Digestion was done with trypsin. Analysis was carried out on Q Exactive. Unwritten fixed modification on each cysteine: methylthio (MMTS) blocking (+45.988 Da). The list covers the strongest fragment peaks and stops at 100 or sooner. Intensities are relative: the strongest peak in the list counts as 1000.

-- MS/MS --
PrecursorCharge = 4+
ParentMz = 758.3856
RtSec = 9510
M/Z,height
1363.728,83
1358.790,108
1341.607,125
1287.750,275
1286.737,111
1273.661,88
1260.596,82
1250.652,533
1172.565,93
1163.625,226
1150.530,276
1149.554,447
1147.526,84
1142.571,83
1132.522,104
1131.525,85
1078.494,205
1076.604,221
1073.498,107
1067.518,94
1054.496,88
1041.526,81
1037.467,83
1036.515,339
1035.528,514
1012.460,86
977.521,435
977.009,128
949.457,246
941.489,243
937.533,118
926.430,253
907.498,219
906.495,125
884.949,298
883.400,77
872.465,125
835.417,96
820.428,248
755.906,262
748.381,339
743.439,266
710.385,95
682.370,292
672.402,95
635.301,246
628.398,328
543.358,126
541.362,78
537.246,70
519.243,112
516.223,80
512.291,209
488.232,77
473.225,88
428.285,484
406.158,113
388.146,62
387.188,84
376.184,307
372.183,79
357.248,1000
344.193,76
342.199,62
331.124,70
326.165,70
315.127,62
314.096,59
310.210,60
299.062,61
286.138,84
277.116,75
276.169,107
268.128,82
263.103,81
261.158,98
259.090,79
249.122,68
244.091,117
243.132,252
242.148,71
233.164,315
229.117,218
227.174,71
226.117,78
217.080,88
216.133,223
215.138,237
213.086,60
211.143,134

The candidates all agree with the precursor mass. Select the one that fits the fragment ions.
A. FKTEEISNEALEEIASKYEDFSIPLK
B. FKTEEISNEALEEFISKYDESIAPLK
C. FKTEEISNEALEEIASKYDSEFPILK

Answer: B
Count the b and y ions that match: 14 for A, 22 for B and 13 for C.

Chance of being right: 99%
Peak identities: 357.248 is y3 | 428.285 is y4 | 541.362 is y5 | 628.398 is y6 | 872.465 is y8 | 1035.528 is y9 | 1163.625 is y10 | 1250.652 is y11 | 1363.728 is y12 | 682.370 is y12++ | 755.906 is y13++ | 820.428 is y14++ | 884.949 is y15++ | 941.489 is y16++ | 977.009 is y17++ | 1041.526 is y18++ | 276.169 is b2 | 635.301 is b5 | 748.381 is b6 | 835.417 is b7 | 949.457 is b8 | 1078.494 is b9 | 1131.525 is b10-H2O | 211.143 is int(PL) | 215.138 is int(EI-CO) | 216.133 is int(SK) | 217.080 is int(ES) | 233.164 is int(FI-CO) | 243.132 is int(EI) | 244.091 is int(NE) | 249.122 is int(EF-CO) | 259.090 is int(EE) | 261.158 is int(FI) | 277.116 is int(EF) | 315.127 is int(NEA) | 331.124 is int(SNE) | 388.146 is int(EEF-H2O) | 406.158 is int(EEF) | 473.225 is int(TEEI) | 488.232 is int(KTEE) | 519.243 is int(LEEF) | 1132.522 is b10-H2O iso1